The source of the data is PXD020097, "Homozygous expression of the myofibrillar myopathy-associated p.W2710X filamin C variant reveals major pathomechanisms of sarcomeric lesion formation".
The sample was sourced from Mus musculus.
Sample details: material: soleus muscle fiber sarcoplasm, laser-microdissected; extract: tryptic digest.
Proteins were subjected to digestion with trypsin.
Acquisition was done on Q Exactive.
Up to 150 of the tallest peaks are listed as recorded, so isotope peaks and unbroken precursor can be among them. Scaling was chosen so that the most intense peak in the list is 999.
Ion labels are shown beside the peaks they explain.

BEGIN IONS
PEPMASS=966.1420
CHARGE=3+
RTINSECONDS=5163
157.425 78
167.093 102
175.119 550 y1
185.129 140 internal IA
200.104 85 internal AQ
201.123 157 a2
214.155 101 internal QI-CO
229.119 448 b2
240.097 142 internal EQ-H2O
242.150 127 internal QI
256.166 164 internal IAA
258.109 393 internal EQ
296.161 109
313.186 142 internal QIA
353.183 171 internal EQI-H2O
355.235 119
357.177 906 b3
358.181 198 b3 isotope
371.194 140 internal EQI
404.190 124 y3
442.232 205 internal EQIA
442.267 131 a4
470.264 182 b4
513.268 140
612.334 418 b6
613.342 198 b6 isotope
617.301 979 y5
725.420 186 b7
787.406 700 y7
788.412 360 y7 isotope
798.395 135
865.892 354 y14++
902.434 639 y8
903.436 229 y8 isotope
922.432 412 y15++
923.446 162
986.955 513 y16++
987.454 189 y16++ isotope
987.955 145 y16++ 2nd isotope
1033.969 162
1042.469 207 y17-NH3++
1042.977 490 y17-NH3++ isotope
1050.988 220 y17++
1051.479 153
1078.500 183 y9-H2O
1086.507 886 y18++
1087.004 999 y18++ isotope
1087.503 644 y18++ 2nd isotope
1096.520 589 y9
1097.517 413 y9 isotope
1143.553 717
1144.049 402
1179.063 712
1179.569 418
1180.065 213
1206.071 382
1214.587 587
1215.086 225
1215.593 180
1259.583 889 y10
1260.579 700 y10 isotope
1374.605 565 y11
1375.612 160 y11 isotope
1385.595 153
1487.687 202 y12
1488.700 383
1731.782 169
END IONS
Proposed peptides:
* VEQIAAIAQELNELDYH[Carbamidomethyl]DAVNVNDR, probability 0.90
Mods: carbamidomethylation on H17 | From protein: Alpha-actinin-2 (Actn2, Q9JI91) | Protein positions: 458-482 | Organism: Mus musculus | Precursor neutral mass: 2895.404 Da | Residues the ladder does not order: V1-E2, N12-E13, A19-V20, N21-V22, N23-D24